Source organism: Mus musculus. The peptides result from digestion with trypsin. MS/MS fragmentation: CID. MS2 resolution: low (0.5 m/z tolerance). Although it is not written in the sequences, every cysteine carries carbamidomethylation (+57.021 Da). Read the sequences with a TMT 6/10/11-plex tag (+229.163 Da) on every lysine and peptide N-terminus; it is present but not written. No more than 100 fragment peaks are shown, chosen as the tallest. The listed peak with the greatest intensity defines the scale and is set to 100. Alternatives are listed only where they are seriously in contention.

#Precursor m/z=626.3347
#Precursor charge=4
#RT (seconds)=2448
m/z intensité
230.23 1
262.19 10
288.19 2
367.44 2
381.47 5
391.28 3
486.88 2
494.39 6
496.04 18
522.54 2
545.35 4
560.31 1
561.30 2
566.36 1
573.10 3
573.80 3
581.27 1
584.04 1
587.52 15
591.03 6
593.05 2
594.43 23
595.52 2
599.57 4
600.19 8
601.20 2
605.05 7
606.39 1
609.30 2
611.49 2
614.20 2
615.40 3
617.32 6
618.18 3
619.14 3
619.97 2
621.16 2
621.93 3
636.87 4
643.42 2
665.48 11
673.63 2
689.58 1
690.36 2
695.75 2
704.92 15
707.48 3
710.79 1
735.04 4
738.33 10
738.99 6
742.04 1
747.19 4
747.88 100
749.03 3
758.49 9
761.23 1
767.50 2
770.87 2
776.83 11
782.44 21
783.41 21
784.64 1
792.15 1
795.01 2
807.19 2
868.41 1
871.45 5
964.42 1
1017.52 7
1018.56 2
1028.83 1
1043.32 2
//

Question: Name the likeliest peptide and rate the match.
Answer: SSKPEGEVGRPLGETEESR
Posterior probability: 99%

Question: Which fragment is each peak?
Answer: y2 +SR at 262.19, y3 +E at 391.28, y5 +TE at 621.16, y9 at 1017.52, y14^2 at 758.49, y16^2 +PE at 871.45, b3^2 +SSK at 381.47, b5^2 +PE at 494.39, b8^2 +GEV at 636.87, b10^3 +GR at 496.04, b16^3 at 704.92, b17^3 +E at 747.88, b18^3 +S at 776.83, y10^2 or b7^2 at 587.52, y12^2 or b9^2 at 665.48, b11-NH3^2 or b11-H2O^2 at 783.41, y9 iso1 at 1018.56

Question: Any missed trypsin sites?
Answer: Zero missed sites.